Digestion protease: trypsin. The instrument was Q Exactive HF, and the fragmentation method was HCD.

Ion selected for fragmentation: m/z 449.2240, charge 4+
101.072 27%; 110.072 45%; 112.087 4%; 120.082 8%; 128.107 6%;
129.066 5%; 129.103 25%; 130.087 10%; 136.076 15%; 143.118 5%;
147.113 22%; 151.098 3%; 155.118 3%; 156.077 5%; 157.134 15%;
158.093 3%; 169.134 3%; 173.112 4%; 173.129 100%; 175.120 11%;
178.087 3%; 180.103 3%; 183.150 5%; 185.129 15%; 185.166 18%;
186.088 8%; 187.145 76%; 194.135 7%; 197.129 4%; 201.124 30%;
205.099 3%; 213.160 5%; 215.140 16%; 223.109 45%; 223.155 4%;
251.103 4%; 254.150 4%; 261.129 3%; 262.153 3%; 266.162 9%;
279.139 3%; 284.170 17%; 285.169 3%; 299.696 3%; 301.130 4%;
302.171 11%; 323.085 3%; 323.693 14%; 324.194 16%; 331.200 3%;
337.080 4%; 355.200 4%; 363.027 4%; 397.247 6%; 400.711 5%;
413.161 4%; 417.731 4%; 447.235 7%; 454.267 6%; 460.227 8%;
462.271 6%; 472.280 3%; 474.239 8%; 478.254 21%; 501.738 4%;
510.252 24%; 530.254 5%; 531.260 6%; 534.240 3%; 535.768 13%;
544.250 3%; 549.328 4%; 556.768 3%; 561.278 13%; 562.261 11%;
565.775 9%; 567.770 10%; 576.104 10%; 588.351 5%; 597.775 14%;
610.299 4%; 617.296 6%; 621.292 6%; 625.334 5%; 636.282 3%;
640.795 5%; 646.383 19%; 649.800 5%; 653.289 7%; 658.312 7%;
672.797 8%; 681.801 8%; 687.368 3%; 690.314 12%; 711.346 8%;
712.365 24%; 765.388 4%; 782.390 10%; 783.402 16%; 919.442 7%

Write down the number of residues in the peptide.
Peptide length = 16 residues.

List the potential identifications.
TVTLGQAGM[+15.9949]HATYYHK
Assignment confidence: 0.99
Lower-ranked matches: none

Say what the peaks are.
[(101.072, "Q immonium"), (110.072, "H immonium"), (129.103, "y1-H2O"), (130.087, "y1-NH3"), (136.076, "Y immonium"), (147.113, "y1"), (173.129, "a2"), (201.124, "b2"), (266.162, "y2-H2O"), (284.170, "y2"), (302.171, "b3"), (397.247, "b4-H2O"), (413.161, "int. AGM[+15.9949]H"), (447.235, "y3"), (454.267, "b5-H2O"), (460.227, "y7^2+"), (472.280, "b5"), (530.254, "y9-CH4SO^2+"), (562.261, "y9^2+"), (565.775, "y10-CH4SO^2+"), (597.775, "y10^2+"), (610.299, "y4"), (653.289, "y11-NH3^2+"), (658.312, "y12-CH4SO^2+"), (681.801, "y12-NH3^2+"), (690.314, "y12^2+"), (711.346, "y5"), (782.390, "y6"), (919.442, "y7")]

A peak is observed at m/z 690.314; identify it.
m/z 690.314 is identified as y12^2+, representing the last 12 residues (GQAGMHATYYHK), charge 2+.

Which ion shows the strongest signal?
The peak at m/z 173.129 belongs to a2, i.e. the first 2 residues (TV), charge 1+, minus CO.